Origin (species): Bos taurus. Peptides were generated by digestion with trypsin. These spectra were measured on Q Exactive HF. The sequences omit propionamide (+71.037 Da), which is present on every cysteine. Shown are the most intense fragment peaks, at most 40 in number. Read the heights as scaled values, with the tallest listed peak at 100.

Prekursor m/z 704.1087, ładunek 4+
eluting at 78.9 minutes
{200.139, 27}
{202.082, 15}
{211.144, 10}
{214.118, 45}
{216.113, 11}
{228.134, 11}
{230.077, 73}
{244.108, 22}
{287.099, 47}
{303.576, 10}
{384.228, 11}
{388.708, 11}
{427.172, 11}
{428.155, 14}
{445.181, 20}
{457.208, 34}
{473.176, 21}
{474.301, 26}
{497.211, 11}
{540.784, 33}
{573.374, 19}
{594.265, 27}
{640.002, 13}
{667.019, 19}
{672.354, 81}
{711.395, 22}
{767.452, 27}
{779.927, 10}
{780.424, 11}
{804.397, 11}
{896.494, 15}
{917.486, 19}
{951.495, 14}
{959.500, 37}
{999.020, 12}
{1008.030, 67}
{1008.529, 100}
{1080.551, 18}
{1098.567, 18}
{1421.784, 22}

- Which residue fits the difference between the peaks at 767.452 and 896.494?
  Subtraction gives 129.042, which matches the residue mass of glutamate (E) (129.043).

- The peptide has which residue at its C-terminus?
  It is arginine (R).

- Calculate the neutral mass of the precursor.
  In daltons, 2812.406, from (m/z − 1.00728) × 4.

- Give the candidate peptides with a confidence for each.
  NDGWVNLPPFDHPLIW[+15.9949]EGHVSLVR
Certainty: 90%

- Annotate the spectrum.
  200.14 [internal-NL-CO] | 202.08 [a2] | 211.14 [internal-LP] | 214.12 [internal-VN] | 216.11 [internal-GW-CO] | 228.13 [internal-NL] | 230.08 [b2] | 244.11 [internal-GW] | 287.10 [b3] | 384.23 [y7++] | 445.18 [a4] | 457.21 [internal-PPFD] | 473.18 [b4] | 474.30 [y4] | 497.21 [internal-PFDH] | 540.78 [y9-H2O++] | 573.37 [y5] | 594.27 [internal-PPFDH] | 640.00 [y16+++] | 672.35 [y17+++] | 711.40 [y12++] | 767.45 [y7] | 779.93 [y13++] | 780.42 [y13++ M+1] | 896.49 [y8] | 959.50 [y16++] | 999.02 [y17-H2O++] | 1008.03 [y17++] | 1008.53 [y17++ M+1] | 1080.55 [y9-H2O] | 1098.57 [y9] | 1421.78 [y12]